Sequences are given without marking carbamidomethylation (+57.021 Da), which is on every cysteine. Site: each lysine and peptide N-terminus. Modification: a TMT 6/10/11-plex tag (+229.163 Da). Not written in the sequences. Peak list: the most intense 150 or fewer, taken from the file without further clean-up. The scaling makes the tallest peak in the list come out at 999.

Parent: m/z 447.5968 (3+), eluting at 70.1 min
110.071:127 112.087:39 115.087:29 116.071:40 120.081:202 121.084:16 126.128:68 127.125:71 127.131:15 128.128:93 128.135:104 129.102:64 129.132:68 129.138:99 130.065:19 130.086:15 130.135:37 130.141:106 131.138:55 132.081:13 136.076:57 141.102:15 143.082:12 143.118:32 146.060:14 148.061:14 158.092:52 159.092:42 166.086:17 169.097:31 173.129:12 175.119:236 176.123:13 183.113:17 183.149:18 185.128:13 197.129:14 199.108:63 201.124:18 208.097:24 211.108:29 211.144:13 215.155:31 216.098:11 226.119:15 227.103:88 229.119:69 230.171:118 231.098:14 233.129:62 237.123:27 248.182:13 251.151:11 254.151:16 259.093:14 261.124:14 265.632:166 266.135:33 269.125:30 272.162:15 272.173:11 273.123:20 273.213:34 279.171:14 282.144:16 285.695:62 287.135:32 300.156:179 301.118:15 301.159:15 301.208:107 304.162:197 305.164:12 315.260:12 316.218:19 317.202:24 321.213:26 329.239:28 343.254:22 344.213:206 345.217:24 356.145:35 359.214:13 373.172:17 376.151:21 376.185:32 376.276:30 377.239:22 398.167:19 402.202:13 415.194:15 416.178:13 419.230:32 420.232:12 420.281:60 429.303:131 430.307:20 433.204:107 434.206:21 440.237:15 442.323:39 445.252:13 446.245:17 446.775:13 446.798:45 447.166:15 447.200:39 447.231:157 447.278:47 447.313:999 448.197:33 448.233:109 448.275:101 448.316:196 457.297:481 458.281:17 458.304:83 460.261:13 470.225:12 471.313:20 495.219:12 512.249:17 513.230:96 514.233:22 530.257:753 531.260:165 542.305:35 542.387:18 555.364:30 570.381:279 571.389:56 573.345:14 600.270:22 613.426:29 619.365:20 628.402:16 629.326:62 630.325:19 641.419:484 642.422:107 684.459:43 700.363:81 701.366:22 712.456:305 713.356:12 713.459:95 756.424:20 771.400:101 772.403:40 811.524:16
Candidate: NILAAVPEER 0.99
Mods: only the fixed ones; Elemental formula: C56[13C]4H102N15[15N]O18; Calculated mass: 1339.7663 Da; Backbone bonds with an ion: 9 of 9; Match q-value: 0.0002; Observed mass: 1339.769 Da; Order not shown by the fragments: none
Assignments:
* 112.087 = imm(R-NH3)
* 115.087 = int. AA-CO
* 126.128 = reporter ion
* 127.125 = reporter ion
* 127.131 = reporter ion
* 128.128 = reporter ion
* 128.135 = reporter ion
* 129.132 = reporter ion
* 129.138 = reporter ion
* 130.135 = reporter ion
* 130.141 = reporter ion
* 131.138 = reporter ion
* 143.082 = int. AA
* 158.092 = y1-NH3
* 175.119 = y1
* 176.123 = y1 M+1
* 185.128 = int. LA
* 197.129 = int. VP
* 199.108 = int. PE-CO
* 227.103 = int. PE
* 230.171 = cleaved tag
* 231.098 = int. EE-CO
* 259.093 = int. EE
* 265.632 = y4++
* 266.135 = y4++ M+1
* 287.135 = y2-NH3
* 304.162 = y2
* 305.164 = y2 M+1
* 316.218 = a1
* 344.213 = b1
* 345.217 = b1 M+1
* 356.145 = int. PEE
* 415.194 = y3-H2O
* 416.178 = y3-NH3
* 429.303 = a2
* 430.307 = a2 M+1
* 433.204 = y3
* 434.206 = y3 M+1
* 457.297 = b2
* 458.304 = b2 M+1
* 512.249 = y4-H2O
* 513.230 = y4-NH3
* 514.233 = y4-NH3 M+1
* 530.257 = y4
* 531.260 = y4 M+1
* 542.387 = a3
* 570.381 = b3
* 571.389 = b3 M+1
* 613.426 = a4
* 629.326 = y5
* 630.325 = y5 M+1
* 641.419 = b4
* 642.422 = b4 M+1
* 684.459 = a5
* 700.363 = y6
* 701.366 = y6 M+1
* 712.456 = b5
* 713.459 = b5 M+1
* 771.400 = y7
* 772.403 = y7 M+1
* 811.524 = b6

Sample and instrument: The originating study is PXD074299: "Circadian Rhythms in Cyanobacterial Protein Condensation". Origin (species): Synechococcus elongatus PCC 7942 = FACHB-805. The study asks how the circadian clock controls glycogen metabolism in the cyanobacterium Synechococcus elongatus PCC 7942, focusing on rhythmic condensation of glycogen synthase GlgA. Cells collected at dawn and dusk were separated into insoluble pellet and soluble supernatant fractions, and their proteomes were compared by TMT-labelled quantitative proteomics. Conditions of this sample: strain: PCC 7942; time: dawn; extract: soluble supernatant fraction. The peptides result from digestion with trypsin. Acquired on Orbitrap Fusion Lumos with HCD.